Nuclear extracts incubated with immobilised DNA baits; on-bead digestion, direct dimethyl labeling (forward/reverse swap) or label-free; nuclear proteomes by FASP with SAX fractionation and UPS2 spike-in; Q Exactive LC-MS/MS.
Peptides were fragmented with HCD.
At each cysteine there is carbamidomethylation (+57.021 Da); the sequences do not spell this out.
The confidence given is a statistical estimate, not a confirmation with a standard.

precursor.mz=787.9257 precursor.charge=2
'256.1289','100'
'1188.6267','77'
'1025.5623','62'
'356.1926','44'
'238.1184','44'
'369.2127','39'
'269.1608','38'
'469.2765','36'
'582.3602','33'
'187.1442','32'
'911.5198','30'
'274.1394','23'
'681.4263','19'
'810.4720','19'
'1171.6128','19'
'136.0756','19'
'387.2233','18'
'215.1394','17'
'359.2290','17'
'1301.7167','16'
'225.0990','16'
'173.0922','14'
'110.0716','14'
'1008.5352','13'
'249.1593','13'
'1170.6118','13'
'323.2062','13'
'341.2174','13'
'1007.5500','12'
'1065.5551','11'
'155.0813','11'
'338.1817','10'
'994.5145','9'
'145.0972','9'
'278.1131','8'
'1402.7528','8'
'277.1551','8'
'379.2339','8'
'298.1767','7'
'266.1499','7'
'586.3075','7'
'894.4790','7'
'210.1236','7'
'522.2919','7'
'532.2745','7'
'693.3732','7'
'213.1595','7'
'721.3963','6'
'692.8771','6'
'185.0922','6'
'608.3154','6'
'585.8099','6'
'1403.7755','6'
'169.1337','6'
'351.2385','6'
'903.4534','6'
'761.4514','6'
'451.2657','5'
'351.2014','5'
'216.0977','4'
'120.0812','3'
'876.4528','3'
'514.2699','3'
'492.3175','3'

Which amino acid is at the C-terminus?
The residue is leucine or isoleucine (L/I).

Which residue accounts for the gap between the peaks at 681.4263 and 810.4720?
The residue mass of glutamate (E) is 129.0426, which matches the gap of 129.0457.

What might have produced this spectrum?
ATTLYNTEVLLSHL, 0.99

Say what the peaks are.
110.0716 [immonium H], 136.0756 [immonium Y], 145.0972 [a2], 155.0813 [b2-H2O], 173.0922 [b2], 187.1442 [internal TL-CO], 213.1595 [internal VL], 215.1394 [internal TL], 216.0977 [internal NT], 225.0990 [internal SH], 249.1593 [internal LY-CO], 256.1289 [b3-H2O], 269.1608 [y2], 274.1394 [b3], 277.1551 [internal LY], 278.1131 [internal YN], 338.1817 [y3-H2O], 356.1926 [y3], 359.2290 [a4], 369.2127 [b4-H2O], 387.2233 [b4], 451.2657 [y4-H2O], 469.2765 [y4], 532.2745 [b5-H2O], 582.3602 [y5], 585.8099 [y10-H2O^2], 586.3075 [y10-NH3^2], 681.4263 [y6], 692.8771 [y12-H2O^2], 693.3732 [y12-NH3^2], 810.4720 [y7], 911.5198 [y8], 1007.5500 [y9-H2O], 1008.5352 [y9-NH3], 1025.5623 [y9], 1170.6118 [y10-H2O], 1188.6267 [y10], 1301.7167 [y11], 1402.7528 [y12]

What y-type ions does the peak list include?
y2, y3, y4, y5, y6, y7, y8, y9, y10, y11 and y12.